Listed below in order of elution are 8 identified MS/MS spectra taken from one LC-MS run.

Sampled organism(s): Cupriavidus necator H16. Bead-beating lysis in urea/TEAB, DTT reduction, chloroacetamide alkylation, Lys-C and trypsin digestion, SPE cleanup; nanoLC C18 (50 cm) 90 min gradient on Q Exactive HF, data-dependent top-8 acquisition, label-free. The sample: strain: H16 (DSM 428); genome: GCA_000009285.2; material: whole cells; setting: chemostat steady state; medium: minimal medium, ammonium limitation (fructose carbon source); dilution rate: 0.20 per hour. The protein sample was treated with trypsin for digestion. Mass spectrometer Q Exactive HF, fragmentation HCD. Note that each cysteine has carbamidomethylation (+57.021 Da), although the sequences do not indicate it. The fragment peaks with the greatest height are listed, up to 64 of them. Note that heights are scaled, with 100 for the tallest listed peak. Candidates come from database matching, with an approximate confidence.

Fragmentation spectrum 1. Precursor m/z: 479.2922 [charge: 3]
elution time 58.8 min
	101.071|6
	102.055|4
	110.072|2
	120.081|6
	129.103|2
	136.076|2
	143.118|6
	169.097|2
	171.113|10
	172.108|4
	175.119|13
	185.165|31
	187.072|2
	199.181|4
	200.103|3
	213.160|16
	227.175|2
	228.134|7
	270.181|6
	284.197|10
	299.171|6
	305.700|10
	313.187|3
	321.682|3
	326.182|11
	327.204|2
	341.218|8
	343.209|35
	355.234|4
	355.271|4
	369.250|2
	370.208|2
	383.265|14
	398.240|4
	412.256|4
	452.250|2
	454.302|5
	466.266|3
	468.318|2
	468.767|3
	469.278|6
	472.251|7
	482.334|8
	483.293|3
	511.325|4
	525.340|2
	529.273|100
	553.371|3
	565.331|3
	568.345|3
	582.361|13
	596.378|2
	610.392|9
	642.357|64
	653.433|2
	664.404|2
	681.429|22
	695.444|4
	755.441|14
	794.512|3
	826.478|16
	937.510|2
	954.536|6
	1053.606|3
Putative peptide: LVAVVQALLGEPAR
Confidence: very high, 99%
Other possibilities: n/a
Protein: Phytanoyl-CoA dioxygenase family protein (H16_B0166, Q0K4V7)
Order not shown by the fragments: L1-V2, P12-A13
Ion assignments: 529.273 is y5, 642.357 is y6, 343.209 is y3, 185.165 is a2, 681.429 is b7, 213.160 is b2, 826.478 is y8, 755.441 is y7, 383.265 is b4, 175.119 is y1, 326.182 is y3-NH3, 284.197 is b3, 171.113 is internal VA, 610.392 is b6, 482.334 is b5, 472.251 is y4, 228.134 is internal VQ, 143.118 is internal VA-CO, 954.536 is y9, 101.071 is Q immonium, 270.181 is internal VAV, 299.171 is internal VQA, 398.240 is internal AVVQ, 355.271 is a4, 412.256 is internal VQAL, 199.181 is internal LL-CO, 172.108 is y3++, 355.234 is internal ALLG, 102.055 is E immonium, 313.187 is internal QAL, 321.682 is y6++, 468.767 is y9-H2O++, 794.512 is b8, 1053.606 is y10, 200.103 is internal QA, 187.072 is internal GE, 369.250 is internal VAVV, 937.510 is y9-NH3, 664.404 is b7-NH3, 653.433 is a7, 327.204 is internal VVQ, 169.097 is internal PA, 227.175 is internal LL

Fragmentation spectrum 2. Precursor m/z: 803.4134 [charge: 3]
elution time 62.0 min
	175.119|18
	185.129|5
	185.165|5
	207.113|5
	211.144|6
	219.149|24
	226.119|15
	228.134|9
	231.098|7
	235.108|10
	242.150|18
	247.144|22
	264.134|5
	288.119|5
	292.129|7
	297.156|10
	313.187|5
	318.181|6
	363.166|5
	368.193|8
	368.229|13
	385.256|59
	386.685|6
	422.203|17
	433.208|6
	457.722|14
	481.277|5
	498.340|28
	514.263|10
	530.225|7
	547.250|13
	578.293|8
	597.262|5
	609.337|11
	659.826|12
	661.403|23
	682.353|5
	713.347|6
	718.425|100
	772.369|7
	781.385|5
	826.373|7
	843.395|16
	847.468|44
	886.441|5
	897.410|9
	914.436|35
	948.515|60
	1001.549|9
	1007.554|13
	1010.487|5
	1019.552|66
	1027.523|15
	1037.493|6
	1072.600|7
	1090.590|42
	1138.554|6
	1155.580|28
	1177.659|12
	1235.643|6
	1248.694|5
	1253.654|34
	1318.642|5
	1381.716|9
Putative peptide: VFADNPQAALQYAATEGYLPLR
Confidence: very high, 99%
Other possibilities: n/a
Protein: PLP-dependent aminotransferase family protein (H16_A2662, Q0K8C9)
Order not shown by the fragments: V1-F2, P6-Q7, P20-L21
Ion assignments: 718.425 is y6, 1019.552 is y9, 948.515 is y8, 385.256 is y3, 847.468 is y7, 1090.590 is y10, 914.436 is b9, 1253.654 is y11, 498.340 is y4, 1155.580 is b11, 219.149 is a2, 661.403 is y5, 247.144 is b2, 175.119 is y1, 242.150 is internal LQ, 843.395 is b8, 1027.523 is b10, 226.119 is internal PQ, 547.250 is b5, 368.229 is y3-NH3, 609.337 is internal PQAALQ, 297.156 is internal PQA, 235.108 is internal YA, 897.410 is b9-NH3, 1381.716 is y12, 1001.549 is y9-H2O, 368.193 is internal PQAA, 826.373 is b8-NH3, 772.369 is b7, 530.225 is b5-NH3, 292.129 is internal QY, 231.098 is internal TE, 1235.643 is y11-H2O, 433.208 is b4, 1138.554 is b11-NH3, 318.181 is b3, 211.144 is internal LP, 682.353 is y12-H2O++, 363.166 is internal QYA, 1318.642 is b12, 185.129 is internal AL, 264.134 is internal QY-CO, 313.187 is internal ALQ, 481.277 is internal PQAAL, 207.113 is internal YA-CO, 1010.487 is b10-NH3, 886.441 is a9, 288.119 is internal TEG

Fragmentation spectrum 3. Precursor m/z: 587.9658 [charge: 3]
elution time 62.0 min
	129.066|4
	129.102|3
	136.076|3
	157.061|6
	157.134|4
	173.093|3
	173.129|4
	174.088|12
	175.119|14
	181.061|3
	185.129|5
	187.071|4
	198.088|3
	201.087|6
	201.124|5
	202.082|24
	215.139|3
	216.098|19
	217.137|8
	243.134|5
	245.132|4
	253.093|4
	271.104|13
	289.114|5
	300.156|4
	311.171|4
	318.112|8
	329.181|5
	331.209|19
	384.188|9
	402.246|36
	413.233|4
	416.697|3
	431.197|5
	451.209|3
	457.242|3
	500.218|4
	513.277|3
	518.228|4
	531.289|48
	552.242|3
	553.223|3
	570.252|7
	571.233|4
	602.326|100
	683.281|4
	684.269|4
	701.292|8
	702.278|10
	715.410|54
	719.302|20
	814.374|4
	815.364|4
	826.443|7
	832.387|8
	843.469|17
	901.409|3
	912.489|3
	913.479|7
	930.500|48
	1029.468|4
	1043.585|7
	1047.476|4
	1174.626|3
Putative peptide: NSSLGEMISQLAEAGVR
Confidence: very high, 99%
Other possibilities: n/a
Protein: Phosphoenolpyruvate synthase (ppsA, Q0KA33)
Order not shown by the fragments: N1-S2, L4-E6, G15-V16
Ion assignments: 602.326 is y6, 715.410 is y7, 930.500 is y9, 531.289 is y5, 402.246 is y4, 202.082 is b2, 719.302 is b7, 216.098 is internal SQ, 331.209 is y3, 843.469 is y8, 175.119 is y1, 271.104 is b3-H2O, 174.088 is a2, 702.278 is b7-NH3, 384.188 is b4-H2O, 701.292 is b7-H2O, 318.112 is internal GEM, 832.387 is b8, 217.137 is internal MI-CO, 570.252 is b6-H2O, 913.479 is y9-NH3, 1043.585 is y10, 826.443 is y8-NH3, 201.087 is internal AE, 201.124 is internal SL, 329.181 is internal ISQ, 431.197 is internal LGEM, 185.129 is internal LA, 289.114 is b3, 1047.476 is b10, 815.364 is b8-NH3, 413.233 is y8-H2O++, 173.129 is internal SL-CO, 129.066 is internal AG, 814.374 is b8-H2O, 300.156 is internal LGE, 187.071 is internal GE, 1029.468 is b10-H2O, 245.132 is internal MI, 571.233 is b6-NH3, 311.171 is internal ISQ-H2O, 157.134 is internal LA-CO, 912.489 is y9-H2O, 513.277 is y5-H2O, 173.093 is internal AE-CO, 457.242 is y9-NH3++, 901.409 is b9-H2O, 198.088 is internal SQ-H2O, 1174.626 is y11

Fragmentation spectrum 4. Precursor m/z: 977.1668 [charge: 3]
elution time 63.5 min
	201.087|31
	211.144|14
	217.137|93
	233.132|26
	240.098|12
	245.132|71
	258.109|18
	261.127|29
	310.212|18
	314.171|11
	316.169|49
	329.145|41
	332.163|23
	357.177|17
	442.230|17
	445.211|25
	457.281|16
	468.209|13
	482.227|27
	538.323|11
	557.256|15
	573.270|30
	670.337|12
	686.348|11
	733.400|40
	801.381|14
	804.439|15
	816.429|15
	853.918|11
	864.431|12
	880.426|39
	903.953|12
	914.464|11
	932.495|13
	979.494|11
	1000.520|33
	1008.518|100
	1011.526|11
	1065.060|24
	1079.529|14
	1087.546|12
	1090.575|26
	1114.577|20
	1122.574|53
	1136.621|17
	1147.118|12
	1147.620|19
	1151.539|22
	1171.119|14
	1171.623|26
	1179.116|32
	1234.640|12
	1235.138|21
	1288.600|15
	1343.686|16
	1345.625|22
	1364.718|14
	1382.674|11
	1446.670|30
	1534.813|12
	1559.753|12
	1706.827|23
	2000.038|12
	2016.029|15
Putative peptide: MLAEQIDIPIVFITGHGDVPMAVSTM(ox)K
Confidence: high, 95%
Other possibilities: n/a
Protein: Response regulator transcription factor (H16_A1372, Q0KBW3)
Order not shown by the fragments: M1-L2, I10-V11, G17-D18, P20-V23, S24-K27
Ion assignments: 1008.518 is y19++, 217.137 is a2, 245.132 is b2, 1122.574 is y21++, 316.169 is b3, 329.145 is internal AEQ, 880.426 is y8, 1179.116 is y22++, 201.087 is internal AE, 1446.670 is y14, 573.270 is b5, 482.227 is y4, 1090.575 is y21-CH4SO++, 445.211 is b4, 1065.060 is y20++, 1706.827 is y16, 1151.539 is y11, 1345.625 is y13, 1235.138 is y23-NH3++ iso1, 1147.620 is y22-CH4SO++ iso1, 310.212 is internal PIV, 258.109 is internal EQ, 442.230 is internal LAEQ, 357.177 is internal QID, 457.281 is internal PIVF, 1288.600 is y12, 2016.029 is y19, 816.429 is y8-CH4SO, 801.381 is b7, 211.144 is internal IP, 240.098 is internal EQ-H2O, 1147.118 is y22-CH4SO++, 1559.753 is y15, 1234.640 is y23-NH3++, 1087.546 is y11-CH4SO, 853.918 is y16++, 979.494 is y9, 686.348 is b6, 1382.674 is y14-CH4SO, 314.171 is internal LAE, 914.464 is b8, 1011.526 is b9

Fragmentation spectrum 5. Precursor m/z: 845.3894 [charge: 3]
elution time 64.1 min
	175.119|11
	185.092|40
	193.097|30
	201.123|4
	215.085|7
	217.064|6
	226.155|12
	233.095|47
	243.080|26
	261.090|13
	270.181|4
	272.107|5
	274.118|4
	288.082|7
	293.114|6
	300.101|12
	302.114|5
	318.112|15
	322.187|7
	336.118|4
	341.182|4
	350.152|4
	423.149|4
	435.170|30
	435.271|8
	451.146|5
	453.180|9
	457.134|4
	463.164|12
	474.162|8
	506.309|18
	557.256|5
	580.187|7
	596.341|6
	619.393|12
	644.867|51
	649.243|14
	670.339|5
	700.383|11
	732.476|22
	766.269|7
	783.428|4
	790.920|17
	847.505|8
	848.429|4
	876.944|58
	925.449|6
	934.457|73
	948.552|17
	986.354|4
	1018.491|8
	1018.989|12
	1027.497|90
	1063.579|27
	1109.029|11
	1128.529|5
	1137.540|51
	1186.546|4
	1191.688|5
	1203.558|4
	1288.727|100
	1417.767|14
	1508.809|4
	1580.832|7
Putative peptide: EMGYWDGDYEPKDTDLLALFR
Confidence: very high, 99%
Other possibilities: n/a
Order not shown by the fragments: E1-M2
Ion assignments: 1288.727 is y11, 1027.497 is y17++, 934.457 is y16++, 876.944 is y15++, 644.867 is y11++, 1137.540 is y19++, 233.095 is a2, 1063.579 is y9, 243.080 is b2-H2O, 732.476 is y6, 506.309 is y4, 790.920 is y13++, 948.552 is y8, 318.112 is b3, 649.243 is b5-H2O, 1417.767 is y12, 261.090 is b2, 619.393 is y5, 300.101 is b3-H2O, 1018.989 is y17-NH3++, 226.155 is internal PK, 463.164 is b4-H2O, 700.383 is y12-H2O++, 175.119 is y1, 1109.029 is y18++, 1018.491 is y17-H2O++, 474.162 is internal WDGD, 435.271 is y3, 847.505 is y7, 288.082 is internal DGD, 322.187 is y2, 1580.832 is y13, 293.114 is internal YE, 596.341 is y10++, 925.449 is y16-H2O++, 451.146 is internal DGDY, 557.256 is internal PKDTD, 302.114 is internal WD, 1128.529 is y19-H2O++, 670.339 is internal PKDTDL, 848.429 is y14++, 336.118 is internal GDY, 274.118 is internal WD-CO, 350.152 is internal YW, 341.182 is internal PKD

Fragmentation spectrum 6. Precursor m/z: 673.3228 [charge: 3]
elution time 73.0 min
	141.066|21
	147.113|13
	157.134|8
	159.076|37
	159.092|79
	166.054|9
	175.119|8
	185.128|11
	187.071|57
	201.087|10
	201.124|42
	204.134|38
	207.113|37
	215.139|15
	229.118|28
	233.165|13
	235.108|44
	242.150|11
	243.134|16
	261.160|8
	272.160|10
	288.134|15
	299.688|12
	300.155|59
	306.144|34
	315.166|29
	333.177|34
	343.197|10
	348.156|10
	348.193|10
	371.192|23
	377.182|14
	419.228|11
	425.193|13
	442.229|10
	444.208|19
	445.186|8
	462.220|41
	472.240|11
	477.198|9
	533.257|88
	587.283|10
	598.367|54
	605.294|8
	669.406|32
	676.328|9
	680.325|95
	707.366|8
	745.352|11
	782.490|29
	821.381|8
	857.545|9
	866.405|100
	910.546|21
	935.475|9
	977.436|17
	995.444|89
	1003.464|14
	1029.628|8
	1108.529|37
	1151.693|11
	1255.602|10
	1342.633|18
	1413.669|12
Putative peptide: GEIAYAASFIEWFAEEGK
Confidence: very high, 99%
Other possibilities: n/a
Protein: NADP-dependent succinate-semialdehyde dehydrogenase I (gabD3, Q0K100)
Order not shown by the fragments: G1-E2, Y5-A6
Ion assignments: 866.405 is y7, 680.325 is y6, 995.444 is y8, 533.257 is y5, 159.092 is W immonium, 300.155 is b3, 187.071 is b2, 235.108 is internal AY, 462.220 is y4, 204.134 is y2, 207.113 is internal AY-CO, 1108.529 is y9, 159.076 is a2, 306.144 is internal AYA, 333.177 is y3, 315.166 is y3-H2O, 371.192 is b4, 444.208 is y4-H2O, 1342.633 is y11, 977.436 is y8-H2O, 243.134 is internal EI, 215.139 is internal EI-CO, 377.182 is internal AYAA, 147.113 is y1, 233.165 is internal FI-CO, 425.193 is y7-NH3++, 1413.669 is y12, 185.128 is internal IA, 419.228 is internal IAYA, 745.352 is b8-H2O, 348.193 is internal IAY, 587.283 is b6-H2O, 1255.602 is y10, 201.087 is internal AE, 348.156 is internal FAE, 343.197 is a4, 272.160 is a3, 477.198 is internal FAEE, 676.328 is b7, 157.134 is internal IA-CO, 261.160 is internal FI, 605.294 is b6

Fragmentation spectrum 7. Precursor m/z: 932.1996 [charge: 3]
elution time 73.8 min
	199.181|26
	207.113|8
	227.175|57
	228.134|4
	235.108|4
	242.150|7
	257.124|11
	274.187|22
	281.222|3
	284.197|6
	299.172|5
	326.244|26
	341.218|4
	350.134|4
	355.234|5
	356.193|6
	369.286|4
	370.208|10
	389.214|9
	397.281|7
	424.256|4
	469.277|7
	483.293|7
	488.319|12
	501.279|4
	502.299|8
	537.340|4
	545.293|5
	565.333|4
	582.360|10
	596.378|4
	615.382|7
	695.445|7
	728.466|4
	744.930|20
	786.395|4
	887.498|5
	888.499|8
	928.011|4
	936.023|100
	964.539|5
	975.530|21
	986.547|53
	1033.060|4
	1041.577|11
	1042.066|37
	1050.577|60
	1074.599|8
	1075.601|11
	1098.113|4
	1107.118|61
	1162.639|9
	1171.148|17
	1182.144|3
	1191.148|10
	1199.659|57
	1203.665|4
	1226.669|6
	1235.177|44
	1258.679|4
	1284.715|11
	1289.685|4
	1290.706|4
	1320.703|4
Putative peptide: LLVAGQLQTPGIDAVLELFGRDTVLR
Confidence: high, 90%
Other possibilities: n/a
Protein: Glutamate--tRNA ligase (gltX, Q0K926)
Order not shown by the fragments: G11-D13, A14-D22, T23-R26
Ion assignments: 936.023 is y17++, 1107.118 is y20++, 1050.577 is y19++, 1199.659 is y22++, 227.175 is b2, 986.547 is y18++, 1235.177 is y23++, 1042.066 is y19-NH3++, 199.181 is a2, 326.244 is b3, 744.930 is y13++, 1171.148 is y21++, 488.319 is y4, 257.124 is internal AGQ, 1041.577 is y19-H2O++, 1284.715 is y24++, 370.208 is internal QLQ, 582.360 is b6, 1191.148 is y22-NH3++, 1162.639 is y21-NH3++, 242.150 is internal QL, 695.445 is b7, 397.281 is b4, 1226.669 is y23-NH3++, 356.193 is internal VAGQ, 284.197 is internal LVA, 887.498 is y16++, 299.172 is internal GQL, 1098.113 is y20-H2O++, 341.218 is internal LVAG, 369.286 is a4, 228.134 is internal VAG, 565.333 is b6-NH3

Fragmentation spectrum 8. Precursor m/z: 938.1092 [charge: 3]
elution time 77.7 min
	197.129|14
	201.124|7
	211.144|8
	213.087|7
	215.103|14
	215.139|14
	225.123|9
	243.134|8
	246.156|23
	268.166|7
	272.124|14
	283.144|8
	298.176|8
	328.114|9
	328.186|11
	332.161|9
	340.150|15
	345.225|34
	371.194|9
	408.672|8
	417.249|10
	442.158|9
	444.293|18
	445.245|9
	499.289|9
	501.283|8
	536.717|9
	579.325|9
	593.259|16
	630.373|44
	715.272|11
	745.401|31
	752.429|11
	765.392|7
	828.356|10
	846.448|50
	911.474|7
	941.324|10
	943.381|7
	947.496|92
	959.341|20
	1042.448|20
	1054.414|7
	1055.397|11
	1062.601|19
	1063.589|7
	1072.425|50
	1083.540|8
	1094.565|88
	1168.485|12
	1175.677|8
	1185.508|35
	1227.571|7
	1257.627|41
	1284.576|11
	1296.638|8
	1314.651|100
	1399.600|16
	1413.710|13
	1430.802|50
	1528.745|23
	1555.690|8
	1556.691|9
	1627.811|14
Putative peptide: ELDPDDNCLIVDVGYFTTDWVVAR
Confidence: very high, 99%
Other possibilities: n/a
Protein: PRTRC system protein D (PHG330, Q7WX12)
Order not shown by the fragments: E1-L2, D3-C8, A23-R24
Ion assignments: 1314.651 is y11, 947.496 is y8, 1094.565 is y9, 846.448 is y7, 1072.425 is b9, 630.373 is y5, 1257.627 is y10, 1185.508 is b10, 345.225 is y3, 745.401 is y6, 246.156 is y2, 1528.745 is y13, 959.341 is b8, 444.293 is y4, 1399.600 is b12, 340.150 is b3-H2O, 1627.811 is y14, 272.124 is internal DVG, 215.139 is a2, 215.103 is internal VD, 1413.710 is y12, 1168.485 is b10-NH3, 1284.576 is b11, 1055.397 is b9-NH3, 328.186 is internal IVD, 715.272 is internal PDDNCL, 941.324 is b8-H2O, 328.114 is internal DPD, 371.194 is internal VDVG, 442.158 is internal PDDN, 1556.691 is b14 iso1, 225.123 is b2-H2O, 1555.690 is b14, 1296.638 is y11-H2O, 243.134 is b2, 213.087 is internal DP, 1054.414 is b9-H2O
Apparently also in the isolation window: LPSFPSAILALADGTVFR (2+, m/z 938.02): 211.144 is b2, 298.176 is b3, 445.245 is b4, 579.325 is y5, 765.392 is y7, 1062.601 is y10, 1175.677 is y11, 1430.802 is y14